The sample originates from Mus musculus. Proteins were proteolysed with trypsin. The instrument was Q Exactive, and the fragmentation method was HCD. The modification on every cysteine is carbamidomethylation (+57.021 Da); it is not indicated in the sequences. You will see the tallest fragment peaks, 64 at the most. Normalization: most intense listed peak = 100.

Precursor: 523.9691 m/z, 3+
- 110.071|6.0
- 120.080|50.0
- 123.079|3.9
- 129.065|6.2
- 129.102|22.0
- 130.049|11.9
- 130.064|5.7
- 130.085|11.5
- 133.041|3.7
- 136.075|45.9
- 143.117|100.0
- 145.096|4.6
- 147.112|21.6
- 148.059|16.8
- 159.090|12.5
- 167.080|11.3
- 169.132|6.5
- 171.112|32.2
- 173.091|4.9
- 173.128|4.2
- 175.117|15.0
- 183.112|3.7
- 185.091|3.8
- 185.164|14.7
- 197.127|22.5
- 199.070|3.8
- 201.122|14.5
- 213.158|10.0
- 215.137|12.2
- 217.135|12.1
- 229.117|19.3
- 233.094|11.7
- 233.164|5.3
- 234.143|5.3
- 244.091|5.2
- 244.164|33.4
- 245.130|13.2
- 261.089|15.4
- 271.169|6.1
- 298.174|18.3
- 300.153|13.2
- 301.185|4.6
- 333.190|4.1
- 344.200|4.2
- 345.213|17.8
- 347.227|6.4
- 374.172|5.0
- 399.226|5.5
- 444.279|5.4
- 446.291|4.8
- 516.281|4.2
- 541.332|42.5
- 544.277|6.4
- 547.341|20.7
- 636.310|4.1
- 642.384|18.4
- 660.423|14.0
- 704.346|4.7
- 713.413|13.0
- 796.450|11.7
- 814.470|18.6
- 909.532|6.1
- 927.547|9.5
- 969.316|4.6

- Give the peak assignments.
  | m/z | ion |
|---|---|
| 129.102 | y(1)-H2O |
| 130.085 | y(1)-NH3 |
| 143.117 | a(2) |
| 145.096 | internal TA-CO |
| 147.112 | y(1) |
| 169.132 | internal PV-CO |
| 171.112 | b(2) |
| 173.091 | internal TA |
| 173.128 | internal VT-CO |
| 183.112 | internal VT-H2O |
| 185.164 | internal LV-CO |
| 197.127 | internal PV |
| 201.122 | internal VT |
| 213.158 | internal LV |
| 215.137 | internal LT |
| 217.135 | internal ML-CO |
| 233.094 | internal EM-CO |
| 244.164 | y(2) |
| 245.130 | internal ML |
| 261.089 | internal EM |
| 271.169 | y(5)++ |
| 298.174 | internal TPV |
| 300.153 | b(3) |
| 344.200 | internal MLV |
| 345.213 | y(3) |
| 374.172 | internal LEM |
| 399.226 | y(8)-NH3++ |
| 444.279 | y(4) |
| 516.281 | a(5) |
| 541.332 | y(5) |
| 544.277 | b(5) |
| 642.384 | y(6) |
| 713.413 | y(7) |
| 796.450 | y(8)-H2O |
| 814.470 | y(8) |
| 909.532 | y(9)-H2O |
| 927.547 | y(9) |

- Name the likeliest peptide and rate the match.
  GLEMLVLTATPVTPK - 0.99

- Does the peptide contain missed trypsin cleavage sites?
  There are none.

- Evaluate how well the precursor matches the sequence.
  Error in ppm: +0.4 (calculated m/z 523.9689).